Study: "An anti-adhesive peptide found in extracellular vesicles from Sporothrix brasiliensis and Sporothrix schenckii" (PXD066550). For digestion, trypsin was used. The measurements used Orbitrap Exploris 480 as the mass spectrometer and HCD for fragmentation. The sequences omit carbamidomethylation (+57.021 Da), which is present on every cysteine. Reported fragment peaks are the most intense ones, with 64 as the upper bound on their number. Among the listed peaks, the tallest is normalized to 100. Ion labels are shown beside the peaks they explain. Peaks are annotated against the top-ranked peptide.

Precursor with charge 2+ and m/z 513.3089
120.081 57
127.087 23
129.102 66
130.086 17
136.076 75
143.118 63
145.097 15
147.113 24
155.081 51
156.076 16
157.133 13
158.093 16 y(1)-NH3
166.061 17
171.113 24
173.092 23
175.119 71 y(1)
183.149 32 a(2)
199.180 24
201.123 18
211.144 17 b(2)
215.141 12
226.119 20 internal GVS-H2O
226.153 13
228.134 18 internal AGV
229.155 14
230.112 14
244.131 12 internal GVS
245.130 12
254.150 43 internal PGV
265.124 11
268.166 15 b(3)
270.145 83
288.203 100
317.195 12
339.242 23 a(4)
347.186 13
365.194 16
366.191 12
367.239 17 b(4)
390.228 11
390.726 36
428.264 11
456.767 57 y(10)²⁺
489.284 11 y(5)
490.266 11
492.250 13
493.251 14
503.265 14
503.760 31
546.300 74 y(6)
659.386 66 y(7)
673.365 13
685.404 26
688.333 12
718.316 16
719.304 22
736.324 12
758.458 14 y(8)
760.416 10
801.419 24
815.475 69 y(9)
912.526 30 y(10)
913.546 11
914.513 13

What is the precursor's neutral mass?
Applying (m/z − 1.00728) × 2 yields 1024.603 Da.

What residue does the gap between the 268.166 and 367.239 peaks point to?
Here the gap is 99.073, a match for valine (V) with its residue mass of 99.068.

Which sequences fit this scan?
LPGVIGAGVSR
Estimated probability: 99%

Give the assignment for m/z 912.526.
At m/z 912.526 the ion is y(10), which denotes the last 10 residues (PGVIGAGVSR), charge 1+.

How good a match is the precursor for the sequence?
The m/z calculates to 513.3087, so the error is +0.3 ppm.

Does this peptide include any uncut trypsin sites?
Missed cleavages: none.